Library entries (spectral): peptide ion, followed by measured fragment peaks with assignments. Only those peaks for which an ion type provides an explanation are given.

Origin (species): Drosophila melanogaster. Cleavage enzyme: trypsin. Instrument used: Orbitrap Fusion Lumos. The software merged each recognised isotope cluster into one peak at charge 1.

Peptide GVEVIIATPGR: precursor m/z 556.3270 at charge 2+
<peaks>
m/z = 129.102, ab = 39, ann = a2
m/z = 157.097, ab = 44, ann = b2
m/z = 175.117, ab = 18, ann = y1
m/z = 286.141, ab = 38, ann = b3
m/z = 312.165, ab = 23, ann = y3-17
m/z = 329.191, ab = 24, ann = y3
m/z = 385.207, ab = 36, ann = b4
m/z = 430.240, ab = 17, ann = y4
m/z = 614.362, ab = 100, ann = y6
m/z = 727.443, ab = 51, ann = y7
</peaks>
Reliability: high, 99%

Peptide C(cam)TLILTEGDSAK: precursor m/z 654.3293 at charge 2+
<peaks>
m/z = 234.091, ab = 32, ann = a2
m/z = 244.075, ab = 34, ann = b2-18
m/z = 357.159, ab = 51, ann = b3-18
m/z = 375.170, ab = 44, ann = b3
m/z = 477.223, ab = 35, ann = y5
m/z = 606.267, ab = 36, ann = y6
m/z = 707.320, ab = 43, ann = y7
m/z = 820.406, ab = 100, ann = y8
m/z = 933.486, ab = 49, ann = y9
m/z = 1046.576, ab = 56, ann = y10
</peaks>
Reliability: high, 99%

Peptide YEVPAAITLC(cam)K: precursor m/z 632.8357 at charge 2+
<peaks>
m/z = 136.076, ab = 18, ann = Y immonium
m/z = 240.133, ab = 6, ann = internal-PAA
m/z = 265.119, ab = 39, ann = a2
m/z = 293.114, ab = 100, ann = b2
m/z = 307.142, ab = 13, ann = y2
m/z = 392.183, ab = 10, ann = b3
m/z = 437.247, ab = 36, ann = y8(2+)
m/z = 521.279, ab = 11, ann = y4
m/z = 567.355, ab = 9, ann = internal-PAAITL
m/z = 776.427, ab = 9, ann = y7
m/z = 873.487, ab = 90, ann = y8
m/z = 972.556, ab = 15, ann = y9
</peaks>
Reliability: high, 99%